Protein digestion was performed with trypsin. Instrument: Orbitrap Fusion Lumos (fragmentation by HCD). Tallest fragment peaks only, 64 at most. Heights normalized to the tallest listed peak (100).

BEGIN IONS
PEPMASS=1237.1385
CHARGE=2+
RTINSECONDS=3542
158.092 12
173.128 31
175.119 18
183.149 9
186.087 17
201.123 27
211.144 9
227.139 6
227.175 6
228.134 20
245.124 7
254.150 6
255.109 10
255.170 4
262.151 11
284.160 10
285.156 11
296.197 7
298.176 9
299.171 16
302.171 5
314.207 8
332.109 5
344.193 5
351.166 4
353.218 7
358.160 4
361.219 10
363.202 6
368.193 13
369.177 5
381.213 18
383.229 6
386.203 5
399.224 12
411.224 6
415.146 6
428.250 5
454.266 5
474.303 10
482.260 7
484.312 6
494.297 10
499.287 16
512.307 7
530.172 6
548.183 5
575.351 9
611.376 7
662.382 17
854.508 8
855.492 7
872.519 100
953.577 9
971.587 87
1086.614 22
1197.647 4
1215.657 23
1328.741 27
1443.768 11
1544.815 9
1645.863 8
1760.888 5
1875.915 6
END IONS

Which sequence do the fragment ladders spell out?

At charge 2+, a precursor m/z of 1237.1385 gives a neutral mass of 2472.262 Da.

y series, read from the C-terminus, starting from water plus a proton (19.018):
y1 175.119: +156.101 = R
y2 262.151: +87.032 = S
y3 361.219: +99.068 = V
y4 474.303: +113.084 = L/I
y5 575.351: +101.048 = T
y6 662.382: +87.031 = S
y8 872.519: +210.137 = a gap consistent with L/I + P
y9 971.587: +99.068 = V
y10 1086.614: +115.027 = D
y11 1215.657: +129.043 = E
y12 1328.741: +113.084 = L/I
y13 1443.768: +115.027 = D
y14 1544.815: +101.047 = T
y15 1645.863: +101.048 = T
y16 1760.888: +115.025 = D
y17 1875.915: +115.027 = D
From the last y ion to the intact peptide (MH+): 597.35 = a gap, not read here

With a proton (1.007) as the starting point, the b ladder from the N-terminus reads:
b2 201.123: +200.116 = a gap consistent with L/I + S, or T + V
b3 314.207: +113.084 = L/I
b4 428.250: +114.043 = N
b5 499.287: +71.037 = A

Between the cleavages of b 499.287 and y 1875.915, by the precursor mass: 99.08 = V

Combined: [200.116]LNAVDDTTDLEDV[210.137]STLVSR. These steps give only the mass of each gap. Mass does not tell L from I, so L stands for either.

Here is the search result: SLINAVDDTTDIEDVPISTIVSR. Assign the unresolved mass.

200.116 Da is SL, whose residues add up to 200.116.
210.137 Da is PI, whose residues add up to 210.137.
Total: 2472.260 Da calculated, 2472.262 Da from the precursor.

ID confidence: confident
Annotation: 175.119 = y1 | 262.151 = y2 | 361.219 = y3 | 474.303 = y4 | 575.351 = y5 | 662.382 = y6 | 872.519 = y8 | 971.587 = y9 | 1086.614 = y10 | 1215.657 = y11 | 1328.741 = y12 | 1443.768 = y13 | 1544.815 = y14 | 1645.863 = y15 | 1760.888 = y16 | 1875.915 = y17 | 201.123 = b2 | 314.207 = b3 | 428.250 = b4 | 499.287 = b5 | 158.092 = y1-NH3 | 245.124 = y2-NH3 | 344.193 = y3-NH3 | 854.508 = y8-H2O | 855.492 = y8-NH3 | 953.577 = y9-H2O | 1197.647 = y11-H2O | 296.197 = b3-H2O | 411.224 = b4-NH3 | 482.260 = b5-NH3 | 173.128 = a2 | 183.149 = PI-CO internal | 186.087 = NA internal | 211.144 = PI internal | 227.175 = LI internal | 228.134 = IN internal | 284.160 = IST-H2O internal | 285.156 = NAV internal | 298.176 = PIS internal | 299.171 = INA internal | 302.171 = IST internal | 332.109 = DDT internal | 358.160 = DIE internal | 399.224 = PIST internal | 512.307 = PISTI internal | 611.376 = PISTIV internal